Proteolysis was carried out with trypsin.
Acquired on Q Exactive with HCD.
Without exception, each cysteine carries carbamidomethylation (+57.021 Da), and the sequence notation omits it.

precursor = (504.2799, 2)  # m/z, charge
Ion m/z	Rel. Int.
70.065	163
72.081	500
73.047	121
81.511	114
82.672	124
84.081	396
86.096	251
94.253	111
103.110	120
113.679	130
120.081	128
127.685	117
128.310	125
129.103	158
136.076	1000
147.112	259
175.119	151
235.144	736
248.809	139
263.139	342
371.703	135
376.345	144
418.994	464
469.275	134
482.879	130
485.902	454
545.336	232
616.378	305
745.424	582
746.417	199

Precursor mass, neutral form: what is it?
It comes to 1006.545 Da, via (m/z − 1.00728) × 2.

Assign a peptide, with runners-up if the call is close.
VYEATAVVR
Certainty: almost certain, 98%
Runners-up: n/a

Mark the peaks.
| m/z | ion |
|---|---|
| 72.08 | imm(V) |
| 136.08 | imm(Y) |
| 175.12 | y(1) |
| 235.14 | a(2) |
| 263.14 | b(2) |
| 545.34 | y(5) |
| 616.38 | y(6) |
| 745.42 | y(7) |

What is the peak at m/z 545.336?
Assignment for m/z 545.336: y(5), i.e. the last 5 residues (TAVVR), charge 1+.